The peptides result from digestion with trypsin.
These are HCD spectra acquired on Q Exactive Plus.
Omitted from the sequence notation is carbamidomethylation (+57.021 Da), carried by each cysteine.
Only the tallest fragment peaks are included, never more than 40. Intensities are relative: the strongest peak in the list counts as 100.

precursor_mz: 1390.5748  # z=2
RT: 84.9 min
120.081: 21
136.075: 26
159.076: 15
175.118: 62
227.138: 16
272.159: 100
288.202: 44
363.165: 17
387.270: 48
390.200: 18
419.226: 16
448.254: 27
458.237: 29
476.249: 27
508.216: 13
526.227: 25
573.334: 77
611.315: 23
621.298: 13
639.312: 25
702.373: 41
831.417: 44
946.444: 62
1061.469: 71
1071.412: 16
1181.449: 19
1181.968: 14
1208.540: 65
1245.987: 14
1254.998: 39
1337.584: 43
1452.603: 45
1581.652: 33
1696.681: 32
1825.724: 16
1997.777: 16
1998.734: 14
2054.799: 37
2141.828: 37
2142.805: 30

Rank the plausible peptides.
SAIFGYSGGDEDEDEFDDEEGEVLR [very high]

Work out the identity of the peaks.
120.081 → immonium F
136.075 → immonium Y
159.076 → b2
175.118 → y1
272.159 → b3
288.202 → y2
387.270 → y3
419.226 → b4
448.254 → a5
458.237 → b5-H2O
476.249 → b5
573.334 → y5
611.315 → a6
621.298 → b6-H2O
639.312 → b6
702.373 → y6
831.417 → y7
946.444 → y8
1061.469 → y9
1071.412 → y19²⁺
1181.449 → y21²⁺
1208.540 → y10
1245.987 → y22-H2O²⁺
1254.998 → y22²⁺
1337.584 → y11
1452.603 → y12
1581.652 → y13
1696.681 → y14
1825.724 → y15
1997.777 → y17
2054.799 → y18
2141.828 → y19

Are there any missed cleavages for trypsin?
No missed cleavages.

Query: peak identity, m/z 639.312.
The ion b6 accounts for m/z 639.312: the first 6 residues (SAIFGY), charge 1+.